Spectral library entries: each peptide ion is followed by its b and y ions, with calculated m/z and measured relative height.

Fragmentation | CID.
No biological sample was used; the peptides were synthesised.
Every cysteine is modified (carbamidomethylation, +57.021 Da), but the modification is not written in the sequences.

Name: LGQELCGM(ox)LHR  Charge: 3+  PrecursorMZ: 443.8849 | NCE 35
156.593 <1>(y2^2+) 171.113 <10>(b2)
175.119 <5>(y1) 213.135 <1>(y3^2+)
286.652 <2>(y4^2+) 299.171 <7>(b3)
312.178 <5>(y2) 315.163 <11>(y5^2+)
395.178 <32>(y6^2+) 425.262 <22>(y3)
428.214 <17>(b4) 451.720 <12>(y7^2+)
516.242 <50>(y8^2+) 541.298 <7>(b5)
572.297 <26>(y4) 578.268 <3>(b10^2+)
580.271 <51>(y9^2+) 608.782 <100>(y10^2+)
629.319 <6>(y5) 701.329 <3>(b6)
758.350 <1>(b7) 789.349 <2>(y6)

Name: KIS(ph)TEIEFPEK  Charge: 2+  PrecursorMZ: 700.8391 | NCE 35
242.186 <12>(b2) 276.155 <6>(y2)
373.208 <58>(y3) 409.185 <5>(b3)
441.204 <8>(b7^2+) 496.750 <5>(y8^2+)
510.232 <5>(b4) 514.739 <3>(b8^2+)
520.277 <100>(y4) 563.265 <33>(b9^2+)
580.250 <1>(y9^2+) 627.786 <14>(b10^2+)
636.792 <11>(y10^2+) 639.275 <11>(b5)
649.319 <27>(y5) 752.359 <11>(b6)
762.403 <22>(y6) 881.402 <42>(b7)
891.446 <14>(y7) 992.494 <34>(y8)
1028.470 <36>(b8) 1125.523 <2>(b9)
1159.492 <20>(y9) 1254.565 <8>(b10)
1272.576 <9>(y10)

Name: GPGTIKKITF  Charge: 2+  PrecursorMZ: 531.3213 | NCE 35
166.086 <9>(y1) 212.103 <6>(b3)
267.134 <50>(y2) 313.151 <12>(b4)
380.218 <12>(y3) 398.258 <21>(b8^2+)
426.235 <35>(b5) 448.782 <100>(b9^2+)
454.284 <15>(y8^2+) 502.811 <29>(y9^2+)
508.313 <38>(y4) 554.330 <6>(b6)
636.408 <29>(y5) 682.425 <15>(b7)
749.492 <26>(y6) 795.509 <62>(b8)
850.540 <9>(y7) 896.556 <9>(b9)
907.561 <15>(y8)

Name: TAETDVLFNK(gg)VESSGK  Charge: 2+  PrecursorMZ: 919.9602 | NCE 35
291.166 <4>(y3) 302.135 <3>(b3)
378.198 <18>(y4) 403.182 <3>(b4)
481.749 <10>(y8^2+) 507.241 <26>(y5)
518.209 <11>(b5) 555.283 <2>(y9^2+)
606.309 <25>(y6) 611.825 <3>(y10^2+)
617.278 <15>(b6) 661.359 <4>(y11^2+)
666.843 <1>(b11^2+) 718.873 <4>(y12^2+)
730.362 <18>(b7) 731.365 <5>(b12^2+)
769.396 <25>(y13^2+) 833.918 <22>(y14^2+)
846.907 <3>(b15^2+) 848.447 <22>(y7)
869.436 <4>(y15^2+) 877.430 <18>(b8)
962.490 <68>(y8) 991.473 <5>(b9)
1109.559 <100>(y9) 1222.643 <94>(y10)
1233.611 <10>(b10) 1321.711 <22>(y11)
1332.679 <15>(b11) 1436.738 <12>(y12)
1461.722 <15>(b12) 1537.786 <7>(y13)
1548.754 <5>(b13) 1635.786 <6>(b14)
1666.828 <2>(y14) 1692.807 <2>(b15)

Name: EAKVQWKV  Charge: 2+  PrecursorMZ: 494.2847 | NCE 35
246.181 <17>(y2) 394.245 <33>(y6^2+)
429.763 <100>(y7^2+) 432.261 <33>(y3)
435.745 <83>(b7^2+) 560.319 <33>(y4)
659.388 <33>(y5)

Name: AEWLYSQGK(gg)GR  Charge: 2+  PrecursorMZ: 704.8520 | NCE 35
232.140 <9>(y2) 387.166 <37>(b3)
455.230 <4>(y7^2+) 474.278 <11>(y3)
500.250 <26>(b4) 511.773 <4>(y8^2+)
531.300 <51>(y4) 604.812 <66>(y9^2+)
659.358 <22>(y5) 663.314 <24>(b5)
669.333 <4>(y10^2+) 746.390 <96>(y6)
750.346 <6>(b6) 878.404 <6>(b7)
909.454 <100>(y7) 935.426 <3>(b8)
1022.538 <26>(y8) 1177.564 <12>(b9)
1208.617 <4>(y9) 1234.585 <3>(b10)

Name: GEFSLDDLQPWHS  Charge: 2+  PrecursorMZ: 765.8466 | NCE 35
243.109 <4>(y2) 334.140 <2>(b3)
421.172 <5>(b4) 429.188 <2>(y3)
526.241 <100>(y4) 534.256 <5>(b5)
555.764 <2>(y9^2+) 649.283 <11>(b6)
654.299 <18>(y5) 672.815 <24>(y11^2+)
713.325 <32>(b12^2+) 737.336 <7>(y12^2+)
877.394 <24>(b8) 882.410 <10>(y7)
997.437 <28>(y8) 1005.452 <81>(b9)
1102.505 <1>(b10) 1110.521 <6>(y9)
1197.553 <7>(y10) 1288.584 <2>(b11)

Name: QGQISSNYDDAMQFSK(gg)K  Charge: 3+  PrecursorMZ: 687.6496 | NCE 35
312.179 <2>(y4^2+) 314.146 <7>(b3)
376.208 <6>(y5^2+) 389.251 <8>(y2)
427.230 <6>(b4) 441.729 <8>(y6^2+)
476.283 <27>(y3) 477.247 <9>(y7^2+)
514.262 <5>(b5) 534.761 <5>(y8^2+)
592.274 <5>(y9^2+) 601.294 <13>(b6)
623.351 <50>(y4) 673.806 <10>(y10^2+)
715.337 <4>(b7) 730.827 <10>(y11^2+)
751.410 <28>(y5) 774.343 <66>(y12^2+)
817.859 <100>(y13^2+) 874.401 <33>(y14^2+)
878.400 <3>(b8) 882.450 <13>(y6)
938.431 <10>(y15^2+) 953.487 <2>(y7)
957.918 <36>(b16^2+) 966.941 <6>(y16^2+)
993.427 <2>(b9) 1068.514 <2>(y8)
1108.454 <3>(b10) 1179.491 <8>(b11)
1183.541 <2>(y9) 1310.532 <1>(b12)

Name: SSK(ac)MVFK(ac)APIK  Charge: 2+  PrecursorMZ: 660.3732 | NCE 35
260.197 <2>(y2) 288.147 <2>(b5^2+)
345.177 <22>(b3) 357.250 <32>(y3)
373.234 <1>(y6^2+) 428.287 <43>(y4)
446.733 <1>(b7^2+) 476.217 <20>(b4)
488.288 <2>(y8^2+) 530.778 <2>(b9^2+)
573.341 <41>(y9^2+) 575.286 <43>(b5)
598.392 <30>(y5) 616.857 <7>(y10^2+)
722.354 <13>(b6) 745.461 <100>(y6)
844.529 <52>(y7) 892.460 <32>(b7)
963.497 <35>(b8) 975.570 <43>(y8)
1060.550 <1>(b9) 1145.675 <3>(y9)
1173.634 <25>(b10)